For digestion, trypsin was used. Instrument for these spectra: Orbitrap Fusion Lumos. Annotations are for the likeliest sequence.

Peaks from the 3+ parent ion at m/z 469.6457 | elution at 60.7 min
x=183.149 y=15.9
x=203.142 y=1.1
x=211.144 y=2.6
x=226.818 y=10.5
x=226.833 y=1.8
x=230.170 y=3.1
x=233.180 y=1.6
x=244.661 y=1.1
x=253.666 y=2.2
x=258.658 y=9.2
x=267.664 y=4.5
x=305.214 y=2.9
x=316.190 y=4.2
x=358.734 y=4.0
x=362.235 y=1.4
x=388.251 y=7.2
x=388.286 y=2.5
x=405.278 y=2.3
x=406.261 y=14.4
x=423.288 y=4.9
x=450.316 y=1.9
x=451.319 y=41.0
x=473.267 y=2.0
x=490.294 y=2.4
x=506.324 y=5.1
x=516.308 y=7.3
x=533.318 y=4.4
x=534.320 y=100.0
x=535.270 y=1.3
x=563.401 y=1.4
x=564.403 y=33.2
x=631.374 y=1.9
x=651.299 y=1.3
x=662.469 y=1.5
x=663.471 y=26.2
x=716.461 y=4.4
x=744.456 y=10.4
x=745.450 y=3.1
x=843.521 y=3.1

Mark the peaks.
451.32 [y1] | 564.40 [y2] | 663.47 [y3] | 406.26 [b1] | 534.32 [b2] | 631.37 [b3] | 744.46 [b4] | 843.52 [b5] | 516.31 [b2-18] | 506.32 [a2] | 716.46 [a4] | 183.15 [internal PI-28] | 211.14 [internal PI] | 305.21 [tag ion]

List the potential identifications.
(tmtpro)-TQPIVIK(tmtpro), high

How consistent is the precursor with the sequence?
Computed m/z 469.6457, giving -0.1 ppm error.

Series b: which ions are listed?
b1, b2, b3, b4 and b5.

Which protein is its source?
Protein BatD (batD, Q6MJI6), residues 127 to 133.

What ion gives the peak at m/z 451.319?
Peak m/z 451.319 -> y1: the last residue (K), charge 1+.